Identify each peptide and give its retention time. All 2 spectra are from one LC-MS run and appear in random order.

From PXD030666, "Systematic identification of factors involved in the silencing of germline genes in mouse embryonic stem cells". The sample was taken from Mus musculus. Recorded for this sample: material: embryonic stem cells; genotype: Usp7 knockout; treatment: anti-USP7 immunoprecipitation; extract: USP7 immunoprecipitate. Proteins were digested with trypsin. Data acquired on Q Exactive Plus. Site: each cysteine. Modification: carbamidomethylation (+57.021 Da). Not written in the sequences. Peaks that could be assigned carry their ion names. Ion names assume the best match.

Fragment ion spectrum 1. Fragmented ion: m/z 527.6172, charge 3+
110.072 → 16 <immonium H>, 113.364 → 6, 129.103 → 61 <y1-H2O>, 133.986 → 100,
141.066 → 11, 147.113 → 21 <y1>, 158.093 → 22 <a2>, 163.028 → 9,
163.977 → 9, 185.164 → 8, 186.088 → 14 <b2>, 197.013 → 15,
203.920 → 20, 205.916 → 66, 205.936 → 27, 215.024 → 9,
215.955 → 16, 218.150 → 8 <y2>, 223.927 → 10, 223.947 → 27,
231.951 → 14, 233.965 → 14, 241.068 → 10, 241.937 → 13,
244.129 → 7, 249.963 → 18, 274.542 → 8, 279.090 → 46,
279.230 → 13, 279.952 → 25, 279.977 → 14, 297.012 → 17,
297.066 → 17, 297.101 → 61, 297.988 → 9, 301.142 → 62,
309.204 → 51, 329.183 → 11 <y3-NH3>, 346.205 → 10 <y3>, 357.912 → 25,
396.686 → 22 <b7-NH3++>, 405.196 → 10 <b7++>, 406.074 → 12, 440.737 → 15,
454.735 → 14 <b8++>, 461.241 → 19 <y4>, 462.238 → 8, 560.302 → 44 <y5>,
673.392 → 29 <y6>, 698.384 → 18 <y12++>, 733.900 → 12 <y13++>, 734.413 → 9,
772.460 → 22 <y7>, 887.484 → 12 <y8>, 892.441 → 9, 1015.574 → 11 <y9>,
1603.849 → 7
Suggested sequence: NADKHKDVIVN[+0.9840]QAK
Confidence in the match: 98%
Close rivals: -
Recorded at 28.5 min

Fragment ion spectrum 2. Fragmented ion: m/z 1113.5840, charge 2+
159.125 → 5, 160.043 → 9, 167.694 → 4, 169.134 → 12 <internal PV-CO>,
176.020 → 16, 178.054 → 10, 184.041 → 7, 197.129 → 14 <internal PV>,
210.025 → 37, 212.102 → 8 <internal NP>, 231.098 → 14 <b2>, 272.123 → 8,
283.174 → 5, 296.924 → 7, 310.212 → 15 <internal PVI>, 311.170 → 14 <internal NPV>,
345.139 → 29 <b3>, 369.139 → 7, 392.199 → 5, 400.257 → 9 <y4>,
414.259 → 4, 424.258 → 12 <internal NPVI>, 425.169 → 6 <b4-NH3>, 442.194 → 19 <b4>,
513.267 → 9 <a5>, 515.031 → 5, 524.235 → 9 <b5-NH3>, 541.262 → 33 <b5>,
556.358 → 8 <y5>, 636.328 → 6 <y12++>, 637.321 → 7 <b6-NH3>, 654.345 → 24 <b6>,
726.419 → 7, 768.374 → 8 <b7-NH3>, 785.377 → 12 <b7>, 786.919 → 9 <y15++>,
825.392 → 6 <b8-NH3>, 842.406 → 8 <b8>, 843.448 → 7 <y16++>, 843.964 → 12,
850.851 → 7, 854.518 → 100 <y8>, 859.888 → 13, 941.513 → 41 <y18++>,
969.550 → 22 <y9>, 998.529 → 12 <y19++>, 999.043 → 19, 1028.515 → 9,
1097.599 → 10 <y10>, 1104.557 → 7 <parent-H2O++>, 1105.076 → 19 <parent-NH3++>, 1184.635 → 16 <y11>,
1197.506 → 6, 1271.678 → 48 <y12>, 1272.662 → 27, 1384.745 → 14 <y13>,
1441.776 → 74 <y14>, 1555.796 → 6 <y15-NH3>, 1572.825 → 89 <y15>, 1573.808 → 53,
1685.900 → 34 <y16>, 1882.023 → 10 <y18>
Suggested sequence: TENPVIMGLSSQN[+0.9840]GQLRGPVK
Confidence in the match: 99%
Close rivals: -
Recorded at 106.5 min